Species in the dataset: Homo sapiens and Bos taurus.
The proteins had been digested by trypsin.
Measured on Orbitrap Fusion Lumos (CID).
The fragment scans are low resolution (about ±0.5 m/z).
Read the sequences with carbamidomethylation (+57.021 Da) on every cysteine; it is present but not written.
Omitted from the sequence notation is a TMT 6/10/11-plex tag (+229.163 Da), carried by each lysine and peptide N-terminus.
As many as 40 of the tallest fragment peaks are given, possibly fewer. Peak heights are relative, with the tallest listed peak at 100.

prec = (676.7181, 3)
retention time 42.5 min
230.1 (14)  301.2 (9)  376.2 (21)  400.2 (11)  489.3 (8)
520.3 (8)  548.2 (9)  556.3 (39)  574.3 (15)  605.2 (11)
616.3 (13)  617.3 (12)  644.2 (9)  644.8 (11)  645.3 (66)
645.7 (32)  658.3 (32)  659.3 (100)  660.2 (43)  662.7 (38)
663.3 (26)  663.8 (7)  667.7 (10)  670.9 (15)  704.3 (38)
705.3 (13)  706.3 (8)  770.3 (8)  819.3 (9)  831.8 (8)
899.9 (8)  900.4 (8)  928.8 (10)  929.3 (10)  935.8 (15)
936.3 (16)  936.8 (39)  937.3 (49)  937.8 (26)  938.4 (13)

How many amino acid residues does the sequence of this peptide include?
The peptide is 11 residues long.

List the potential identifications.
{"HKEQNNDSQLK": "almost certain"}

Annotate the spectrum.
{"376.2": "y1", "489.3": "y2", "704.3": "y4", "819.3": "y5", "831.8": "y10^2+", "548.2": "b5^2+", "605.2": "b6^2+", "662.7": "b7^2+", "770.3": "b9^2+", "670.9": "prec-18^3+", "705.3": "y4 isotope"}

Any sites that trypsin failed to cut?
1 missed, following K2.

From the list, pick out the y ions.
y1, y2, y4, y5 and y10.

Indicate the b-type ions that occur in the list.
b5, b6, b7 and b9.

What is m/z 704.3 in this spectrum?
You are looking at y4 at m/z 704.3, which corresponds to the last 4 residues (SQLK), charge 1+.